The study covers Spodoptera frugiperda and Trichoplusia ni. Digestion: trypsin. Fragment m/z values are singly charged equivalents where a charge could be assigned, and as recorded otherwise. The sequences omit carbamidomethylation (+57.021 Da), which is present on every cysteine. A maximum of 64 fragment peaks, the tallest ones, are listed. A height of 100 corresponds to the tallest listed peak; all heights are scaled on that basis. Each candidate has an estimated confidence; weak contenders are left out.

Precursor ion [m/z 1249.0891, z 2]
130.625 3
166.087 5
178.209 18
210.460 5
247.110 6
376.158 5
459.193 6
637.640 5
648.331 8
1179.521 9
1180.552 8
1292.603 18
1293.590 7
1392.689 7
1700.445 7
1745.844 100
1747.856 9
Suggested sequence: VM(+15.99)ETFQPSAVVLQCGADSLTGDR
Estimated confidence: 90%
Modifications: oxidation on M2; Elemental formula: C104H169N29O38S2; Theoretical neutral mass: 2496.1625 Da; Share of listed intensity explained: 67%; Bond coverage: 6 of 22; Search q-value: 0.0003; Observed mass: 2496.164 Da; Order not shown by the fragments: V1-M2, T4-Q6, P7-V11, Q13-D17, S18-R23
Peaks accounted for: 247.11: b2, 376.16: b3, 459.19: b4-H2O, 648.33: y6, 1179.52: y11, 1292.60: y12, 1745.84: y17